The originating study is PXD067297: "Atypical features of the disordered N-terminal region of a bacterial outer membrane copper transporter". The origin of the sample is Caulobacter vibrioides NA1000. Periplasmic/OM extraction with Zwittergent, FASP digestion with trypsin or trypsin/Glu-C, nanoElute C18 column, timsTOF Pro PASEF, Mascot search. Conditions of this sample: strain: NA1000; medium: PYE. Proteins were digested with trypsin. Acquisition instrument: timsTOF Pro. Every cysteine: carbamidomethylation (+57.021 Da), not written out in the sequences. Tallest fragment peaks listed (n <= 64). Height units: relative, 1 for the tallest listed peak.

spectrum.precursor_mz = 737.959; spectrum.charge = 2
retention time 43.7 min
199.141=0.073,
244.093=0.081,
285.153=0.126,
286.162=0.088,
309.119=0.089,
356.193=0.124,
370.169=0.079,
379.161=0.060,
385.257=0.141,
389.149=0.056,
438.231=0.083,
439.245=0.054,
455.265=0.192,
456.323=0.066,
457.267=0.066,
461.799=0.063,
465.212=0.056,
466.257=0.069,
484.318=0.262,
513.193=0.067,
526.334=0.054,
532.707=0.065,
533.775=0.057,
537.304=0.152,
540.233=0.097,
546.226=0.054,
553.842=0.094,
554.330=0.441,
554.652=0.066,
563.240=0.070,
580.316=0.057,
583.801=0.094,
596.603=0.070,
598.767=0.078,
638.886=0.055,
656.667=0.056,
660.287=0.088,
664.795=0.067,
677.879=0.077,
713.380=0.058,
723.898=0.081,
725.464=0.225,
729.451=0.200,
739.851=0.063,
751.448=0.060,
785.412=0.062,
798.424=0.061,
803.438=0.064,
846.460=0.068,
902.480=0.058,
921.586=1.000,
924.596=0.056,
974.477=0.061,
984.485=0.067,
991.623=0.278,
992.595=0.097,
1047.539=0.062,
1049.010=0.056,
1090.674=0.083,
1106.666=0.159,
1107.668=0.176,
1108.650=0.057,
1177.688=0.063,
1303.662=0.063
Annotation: y3 +PIR 385.257; y4 +V 484.318; y7 +GLA 725.464; y9 +PV 921.586; y11 +NA 1106.666; y11(2+) 553.842; y12 +A 1177.688; y13(2+) +V 638.886; b2 +VV 199.141; b6 554.330; b12 1090.674; b5-NH3 466.257; b6-NH3 537.304; a6 526.334; parent-NH3(2+) 729.451; internal VAN 285.153; internal VANA 356.193; y11 iso1 1107.668
Candidate: VVVANAPVGLAVPIR, confident
Calculated monoisotopic mass: 1473.9031 Da
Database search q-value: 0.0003
Protein: histidine kinase (CCNA_03675, A0A0H3CCT3)
Precursor neutral mass: 1473.903 Da